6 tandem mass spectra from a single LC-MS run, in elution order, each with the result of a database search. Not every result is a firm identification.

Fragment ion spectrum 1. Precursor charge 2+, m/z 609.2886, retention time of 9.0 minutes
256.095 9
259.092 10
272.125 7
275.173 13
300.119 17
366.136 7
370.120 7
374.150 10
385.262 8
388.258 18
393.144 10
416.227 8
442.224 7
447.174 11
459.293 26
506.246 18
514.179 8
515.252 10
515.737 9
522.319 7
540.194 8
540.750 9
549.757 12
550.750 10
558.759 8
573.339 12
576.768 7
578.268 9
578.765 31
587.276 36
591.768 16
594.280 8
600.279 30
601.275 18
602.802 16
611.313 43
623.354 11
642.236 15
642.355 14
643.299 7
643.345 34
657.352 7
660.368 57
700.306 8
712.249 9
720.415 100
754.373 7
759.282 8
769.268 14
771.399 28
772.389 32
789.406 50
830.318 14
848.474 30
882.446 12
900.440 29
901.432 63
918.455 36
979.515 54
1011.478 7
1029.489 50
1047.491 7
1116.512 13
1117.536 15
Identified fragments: 275.173 -> y2+ | 388.258 -> y3+ | 459.293 -> y4+ | 573.339 -> y5+ | 660.368 -> y6+ | 789.406 -> y7+ | 918.455 -> y8+ | 1029.489 -> y9+ | 515.252 -> y9++ | 1116.512 -> y10+ | 558.759 -> y10++ | 300.119 -> b3+ | 759.282 -> b7+ | 830.318 -> b8+ | 642.355 -> y6-H2O+ | 643.345 -> y6-NH3+ | 771.399 -> y7-H2O+ | 772.389 -> y7-NH3+ | 900.440 -> y8-H2O+ | 901.432 -> y8-NH3+ | 1011.478 -> y9-H2O+ | 506.246 -> y9-H2O++ | 549.757 -> y10-H2O++ | 540.194 -> b5-H2O+ | 272.125 -> a3+ | 600.279 -> precursor-H2O++ | 259.092 -> internal EE
Proposed peptides: {"TSE[Dehydrated]EESNALQK": 0.55, "TSEEE[Dehydrated]SNALQK": 0.20, "TSEE[Dehydrated]ESNALQK": 0.10, "anything else": 0.15}
These differ only in where the modification sits.
Precursor neutral mass: 1216.563 Da

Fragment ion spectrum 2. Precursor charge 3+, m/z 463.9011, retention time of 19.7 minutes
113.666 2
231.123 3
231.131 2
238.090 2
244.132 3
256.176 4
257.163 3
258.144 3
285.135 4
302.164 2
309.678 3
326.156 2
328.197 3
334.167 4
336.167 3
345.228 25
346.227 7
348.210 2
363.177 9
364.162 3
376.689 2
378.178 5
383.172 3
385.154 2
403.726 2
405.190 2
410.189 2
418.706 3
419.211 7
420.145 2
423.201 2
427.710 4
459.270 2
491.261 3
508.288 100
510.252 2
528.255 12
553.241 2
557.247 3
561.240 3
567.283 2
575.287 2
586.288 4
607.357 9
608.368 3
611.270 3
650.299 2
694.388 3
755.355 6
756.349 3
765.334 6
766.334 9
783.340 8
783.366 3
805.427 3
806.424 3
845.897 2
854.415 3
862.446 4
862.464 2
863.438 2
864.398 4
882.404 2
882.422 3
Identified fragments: 345.228 -> y3+ | 508.288 -> y4+ | 607.357 -> y5+ | 694.388 -> y6+ | 805.427 -> y7+ | 862.446 -> y8+ | 244.132 -> b2+ | 528.255 -> b4+ | 783.340 -> b7+ | 882.404 -> b8+ | 256.176 -> y2-H2O+ | 257.163 -> y2-NH3+ | 328.197 -> y3-NH3+ | 491.261 -> y4-NH3+ | 363.177 -> b3-H2O+ | 364.162 -> b3-NH3+ | 510.252 -> b4-H2O+ | 765.334 -> b7-H2O+ | 383.172 -> b7-H2O++ | 864.398 -> b8-H2O+ | 854.415 -> a8+ | 285.135 -> internal HF
Proposed peptides: {"DKHFGQ[Ammonia-loss]SVYAVR": 0.75, "anything else": 0.25}
Precursor neutral mass: 1388.681 Da

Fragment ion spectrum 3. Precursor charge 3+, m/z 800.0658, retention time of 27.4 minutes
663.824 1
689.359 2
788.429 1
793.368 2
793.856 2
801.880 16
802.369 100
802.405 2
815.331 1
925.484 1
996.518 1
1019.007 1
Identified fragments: none
Proposed peptides: no confident match
Precursor neutral mass: 2397.176 Da

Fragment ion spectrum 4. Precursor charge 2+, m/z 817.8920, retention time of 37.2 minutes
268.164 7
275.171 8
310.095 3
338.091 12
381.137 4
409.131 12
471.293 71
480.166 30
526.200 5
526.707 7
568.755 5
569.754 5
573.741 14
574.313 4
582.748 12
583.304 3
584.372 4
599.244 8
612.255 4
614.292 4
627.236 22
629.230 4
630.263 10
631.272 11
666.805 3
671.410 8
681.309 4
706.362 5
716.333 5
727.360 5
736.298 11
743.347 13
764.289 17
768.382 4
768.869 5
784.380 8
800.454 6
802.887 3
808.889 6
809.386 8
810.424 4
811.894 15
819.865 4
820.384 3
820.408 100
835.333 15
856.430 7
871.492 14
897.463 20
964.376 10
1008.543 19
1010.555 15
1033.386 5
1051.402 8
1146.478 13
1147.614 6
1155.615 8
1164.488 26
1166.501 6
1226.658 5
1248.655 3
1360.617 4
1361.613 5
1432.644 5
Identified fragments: 275.171 -> y3+ | 471.293 -> y5+ | 584.372 -> y6+ | 671.410 -> y7+ | 800.454 -> y8+ | 871.492 -> y9+ | 1008.543 -> y10+ | 1155.615 -> y11+ | 1226.658 -> y12+ | 338.091 -> b3+ | 409.131 -> b4+ | 480.166 -> b5+ | 627.236 -> b6+ | 764.289 -> b7+ | 835.333 -> b8+ | 964.376 -> b9+ | 1051.402 -> b10+ | 526.200 -> b10++ | 1164.488 -> b11+ | 582.748 -> b11++ | 631.272 -> b12++ | 1360.617 -> b13+ | 716.333 -> b14++ | 1033.386 -> b10-H2O+ | 1146.478 -> b11-H2O+ | 573.741 -> b11-H2O++ | 310.095 -> a3+ | 736.298 -> a7+ | 808.889 -> precursor-H2O++ | 809.386 -> precursor-NH3++ | 268.164 -> internal PVA | 1361.613 -> b13+ M+1
Proposed peptides: {"C[Pyro-carbamidomethyl]GHAAFHAESIPVAGK": 0.70, "anything else": 0.30}
Precursor neutral mass: 1633.769 Da

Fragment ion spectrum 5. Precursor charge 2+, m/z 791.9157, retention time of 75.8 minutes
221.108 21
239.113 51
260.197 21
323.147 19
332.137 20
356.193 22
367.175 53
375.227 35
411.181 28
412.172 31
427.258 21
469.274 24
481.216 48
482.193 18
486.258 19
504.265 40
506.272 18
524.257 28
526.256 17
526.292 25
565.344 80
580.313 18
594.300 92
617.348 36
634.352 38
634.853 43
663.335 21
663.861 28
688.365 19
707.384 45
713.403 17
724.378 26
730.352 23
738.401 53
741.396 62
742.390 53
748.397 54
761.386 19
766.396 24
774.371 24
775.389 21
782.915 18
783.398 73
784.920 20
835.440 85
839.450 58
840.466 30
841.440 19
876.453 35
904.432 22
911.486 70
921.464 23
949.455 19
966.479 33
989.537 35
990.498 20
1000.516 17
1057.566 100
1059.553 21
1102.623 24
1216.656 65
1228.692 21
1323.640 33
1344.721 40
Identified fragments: none
Proposed peptides: none found
Precursor neutral mass: 1581.817 Da

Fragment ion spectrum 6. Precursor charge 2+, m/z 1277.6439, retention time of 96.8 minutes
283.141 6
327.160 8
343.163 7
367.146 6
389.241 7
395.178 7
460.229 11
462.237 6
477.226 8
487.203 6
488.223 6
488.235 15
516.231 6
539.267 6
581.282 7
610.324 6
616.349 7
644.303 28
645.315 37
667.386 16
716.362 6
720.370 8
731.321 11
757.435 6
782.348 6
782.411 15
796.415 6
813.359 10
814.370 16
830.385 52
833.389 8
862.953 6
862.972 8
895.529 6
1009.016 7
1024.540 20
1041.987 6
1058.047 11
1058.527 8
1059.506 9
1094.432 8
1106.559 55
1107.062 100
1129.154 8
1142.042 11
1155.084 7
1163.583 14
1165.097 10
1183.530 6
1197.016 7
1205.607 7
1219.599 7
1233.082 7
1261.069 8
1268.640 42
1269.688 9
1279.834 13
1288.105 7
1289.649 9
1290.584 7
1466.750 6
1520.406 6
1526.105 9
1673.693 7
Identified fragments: 667.386 -> y5+ | 782.411 -> y6+ | 1024.540 -> y8+ | 862.953 -> y15++ | 1058.047 -> y18++ | 1106.559 -> y19++ | 1163.583 -> y20++ | 343.163 -> b3+ | 644.303 -> b6+ | 830.385 -> b7+ | 1183.530 -> b11+ | 1155.084 -> y20-NH3++ | 813.359 -> b7-NH3+ | 1268.640 -> precursor-H2O++ | 283.141 -> internal PGQ | 1107.062 -> y19++ M+1
Proposed peptides: {"EVNPGFWPGQAFSLEIDE[Methyl]VLHR": 0.35, "anything else": 0.65}
Precursor neutral mass: 2553.273 Da

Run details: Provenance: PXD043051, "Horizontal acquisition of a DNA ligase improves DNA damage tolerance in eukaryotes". This one is from Adineta vaga. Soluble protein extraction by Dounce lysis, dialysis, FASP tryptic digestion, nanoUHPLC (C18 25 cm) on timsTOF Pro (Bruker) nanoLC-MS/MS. Conditions of this sample: material: whole animal soluble protein extract. Protease: trypsin. Instrument used: timsTOF Pro.